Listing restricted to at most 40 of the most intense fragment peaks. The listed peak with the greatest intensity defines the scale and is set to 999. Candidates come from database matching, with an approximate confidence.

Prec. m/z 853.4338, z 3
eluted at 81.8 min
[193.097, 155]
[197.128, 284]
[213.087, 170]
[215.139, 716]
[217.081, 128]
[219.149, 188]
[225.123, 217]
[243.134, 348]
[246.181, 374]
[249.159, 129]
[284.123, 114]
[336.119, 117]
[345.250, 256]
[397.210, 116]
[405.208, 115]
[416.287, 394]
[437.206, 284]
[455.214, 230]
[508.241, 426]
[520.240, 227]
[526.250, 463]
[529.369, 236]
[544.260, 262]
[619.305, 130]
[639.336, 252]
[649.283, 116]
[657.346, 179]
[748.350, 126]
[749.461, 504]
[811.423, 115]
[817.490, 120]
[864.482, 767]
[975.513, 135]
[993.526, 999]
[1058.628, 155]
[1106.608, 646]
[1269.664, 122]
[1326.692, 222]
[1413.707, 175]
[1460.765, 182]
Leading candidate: none found
Measured neutral mass: 2557.280 Da

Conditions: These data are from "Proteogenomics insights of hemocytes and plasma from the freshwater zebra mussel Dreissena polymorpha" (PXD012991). Species sampled: Dreissena polymorpha. For digestion, trypsin was used. Measured on Q Exactive.